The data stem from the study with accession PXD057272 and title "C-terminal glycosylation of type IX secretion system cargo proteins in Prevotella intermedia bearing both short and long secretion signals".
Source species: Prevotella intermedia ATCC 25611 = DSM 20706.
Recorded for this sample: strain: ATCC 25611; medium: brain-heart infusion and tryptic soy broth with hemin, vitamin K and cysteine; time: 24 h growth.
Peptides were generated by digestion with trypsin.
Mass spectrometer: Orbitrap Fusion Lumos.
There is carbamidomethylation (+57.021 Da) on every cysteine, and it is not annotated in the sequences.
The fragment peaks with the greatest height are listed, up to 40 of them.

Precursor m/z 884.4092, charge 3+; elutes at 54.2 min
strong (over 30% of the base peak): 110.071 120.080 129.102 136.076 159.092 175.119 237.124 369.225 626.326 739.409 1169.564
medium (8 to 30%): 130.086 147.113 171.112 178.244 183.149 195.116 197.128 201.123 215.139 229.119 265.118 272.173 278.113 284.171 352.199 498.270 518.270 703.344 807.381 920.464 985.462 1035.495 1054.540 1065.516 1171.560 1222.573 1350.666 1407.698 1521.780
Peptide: TYDDLDYNMLGTTLDISAMSFHK
Probability correct: 90%
Precursor mass error: +4.8 ppm; Bonds covered: 9 of 22; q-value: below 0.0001; Neutral mass: 2650.206 Da
Labelled peaks:
110.071 → imm. H
120.080 → imm. F
129.102 → y1-H2O
130.086 → y1-NH3
136.076 → imm. Y
147.113 → y1
237.124 → a2
265.118 → b2
284.171 → y2
518.270 → y4
807.381 → y7
920.464 → y8
1035.495 → y9
1350.666 → y12
1407.698 → y13
Likely co-fragmented peptide: WTDKVM[+15.9949]ELM[+15.9949]DTVDEWIQEPPR, 3+, precursor 884.08. Ions: y1 175.119, y2 272.173, y3 369.225, y4 498.270, y5 626.326, y6 739.409, y9 1169.564